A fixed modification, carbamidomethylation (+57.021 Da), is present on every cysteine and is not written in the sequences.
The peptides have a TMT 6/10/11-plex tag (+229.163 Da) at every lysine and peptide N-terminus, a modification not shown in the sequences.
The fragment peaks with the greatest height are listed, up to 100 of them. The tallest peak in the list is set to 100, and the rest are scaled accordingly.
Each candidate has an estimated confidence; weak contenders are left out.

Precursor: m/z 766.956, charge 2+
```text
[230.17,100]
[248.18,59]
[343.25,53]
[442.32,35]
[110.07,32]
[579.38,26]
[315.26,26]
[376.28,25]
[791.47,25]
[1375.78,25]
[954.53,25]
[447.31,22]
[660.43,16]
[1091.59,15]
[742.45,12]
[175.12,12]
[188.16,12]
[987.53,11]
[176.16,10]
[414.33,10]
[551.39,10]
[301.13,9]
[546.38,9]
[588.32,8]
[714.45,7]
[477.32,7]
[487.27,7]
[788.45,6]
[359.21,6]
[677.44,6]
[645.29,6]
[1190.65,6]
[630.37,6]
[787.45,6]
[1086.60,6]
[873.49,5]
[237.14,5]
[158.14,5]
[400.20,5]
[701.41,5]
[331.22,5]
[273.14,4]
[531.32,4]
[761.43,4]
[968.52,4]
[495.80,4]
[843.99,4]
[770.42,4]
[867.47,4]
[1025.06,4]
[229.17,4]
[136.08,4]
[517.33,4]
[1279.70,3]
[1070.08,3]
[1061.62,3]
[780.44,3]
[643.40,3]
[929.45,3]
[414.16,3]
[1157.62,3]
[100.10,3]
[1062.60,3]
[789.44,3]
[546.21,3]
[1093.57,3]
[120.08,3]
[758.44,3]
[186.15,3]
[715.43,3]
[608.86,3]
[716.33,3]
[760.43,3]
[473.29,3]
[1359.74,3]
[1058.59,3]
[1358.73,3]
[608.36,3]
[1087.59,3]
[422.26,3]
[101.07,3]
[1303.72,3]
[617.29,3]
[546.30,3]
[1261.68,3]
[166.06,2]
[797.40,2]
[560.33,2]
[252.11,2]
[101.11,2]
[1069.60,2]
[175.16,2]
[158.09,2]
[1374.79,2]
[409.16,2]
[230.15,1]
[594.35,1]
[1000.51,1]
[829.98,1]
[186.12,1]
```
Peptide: LVHYMNVAK
P(correct): 0.99
Chemical formula: C65[13C]8H119N15[15N]2O16S; Calculated monoisotopic mass: 1531.8951 Da; Explained intensity: 60%; Bond coverage: 8 of 8; Organism: Homo sapiens; Measured neutral mass: 1531.897 Da; Order taken from the database: none
Peaks accounted for: 376.28 -> y1; 447.31 -> y2; 546.38 -> y3; 660.43 -> y4; 791.47 -> y5; 954.53 -> y6; 1091.59 -> y7; 546.30 -> y7++; 1190.65 -> y8; 343.25 -> b1; 442.32 -> b2; 579.38 -> b3; 742.45 -> b4; 873.49 -> b5; 987.53 -> b6; 1086.60 -> b7; 643.40 -> y4-NH3; 315.26 -> a1; 414.33 -> a2; 551.39 -> a3; 714.45 -> a4; 758.44 -> p-NH3++; 237.14 -> int. VH; 273.14 -> int. HY-CO; 301.13 -> int. HY; 400.20 -> int. VHY; 409.16 -> int. YMN; 546.21 -> int. HYMN; 110.07 -> immonium H; 136.08 -> immonium Y; 230.17 -> intact tag

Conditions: Sample: Homo sapiens. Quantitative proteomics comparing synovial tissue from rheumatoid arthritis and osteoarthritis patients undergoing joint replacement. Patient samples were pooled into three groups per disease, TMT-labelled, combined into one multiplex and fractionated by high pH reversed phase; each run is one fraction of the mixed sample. Sample details: run type: fraction series; material: synovial tissue; mixed groups: rheumatoid arthritis pools and osteoarthritis pools; extract: high pH reversed-phase peptide fraction. Protease used: trypsin. Mass spectrometer: Q Exactive. Fragmentation method: HCD.